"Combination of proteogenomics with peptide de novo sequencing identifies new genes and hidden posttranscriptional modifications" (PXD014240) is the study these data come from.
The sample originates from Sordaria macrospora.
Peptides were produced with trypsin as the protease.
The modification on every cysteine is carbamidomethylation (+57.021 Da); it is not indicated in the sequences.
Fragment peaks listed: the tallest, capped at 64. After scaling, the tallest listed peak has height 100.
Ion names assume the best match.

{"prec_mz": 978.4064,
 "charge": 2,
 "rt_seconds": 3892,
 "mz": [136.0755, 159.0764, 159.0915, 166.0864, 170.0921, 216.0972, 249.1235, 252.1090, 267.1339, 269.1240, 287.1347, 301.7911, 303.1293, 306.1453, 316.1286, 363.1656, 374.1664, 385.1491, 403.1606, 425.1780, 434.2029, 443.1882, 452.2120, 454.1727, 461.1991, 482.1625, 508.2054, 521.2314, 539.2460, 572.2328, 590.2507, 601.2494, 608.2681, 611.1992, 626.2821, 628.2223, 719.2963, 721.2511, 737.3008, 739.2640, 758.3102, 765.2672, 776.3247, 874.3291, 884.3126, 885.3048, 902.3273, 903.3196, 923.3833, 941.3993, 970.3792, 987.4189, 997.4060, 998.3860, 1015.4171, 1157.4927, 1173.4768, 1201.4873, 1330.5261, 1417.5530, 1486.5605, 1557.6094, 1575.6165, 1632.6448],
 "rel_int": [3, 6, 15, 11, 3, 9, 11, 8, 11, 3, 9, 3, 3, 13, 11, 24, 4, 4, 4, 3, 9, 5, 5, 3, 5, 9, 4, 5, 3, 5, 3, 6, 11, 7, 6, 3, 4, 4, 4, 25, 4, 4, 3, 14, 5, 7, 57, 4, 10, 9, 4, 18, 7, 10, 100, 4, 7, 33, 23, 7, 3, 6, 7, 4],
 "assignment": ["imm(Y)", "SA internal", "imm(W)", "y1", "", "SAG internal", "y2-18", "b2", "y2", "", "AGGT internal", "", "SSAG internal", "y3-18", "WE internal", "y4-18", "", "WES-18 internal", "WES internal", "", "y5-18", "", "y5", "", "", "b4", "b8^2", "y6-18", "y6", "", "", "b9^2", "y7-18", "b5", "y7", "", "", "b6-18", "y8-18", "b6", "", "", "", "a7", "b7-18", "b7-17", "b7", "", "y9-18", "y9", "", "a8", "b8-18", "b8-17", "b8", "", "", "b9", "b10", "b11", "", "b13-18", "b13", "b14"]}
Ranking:
1) HNDDEQYIWESSAGGTF, 99%
Modifications: none
Molecular formula: C85H114N22O32
Share of listed intensity explained: 88%
Bond coverage: 14 of 16
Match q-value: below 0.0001
Protein's organism: Sordaria macrospora
Precursor neutral mass: 1954.798 Da
Cleavage: one end was not made by the enzyme
Order not fixed by the main ion series: H1-N2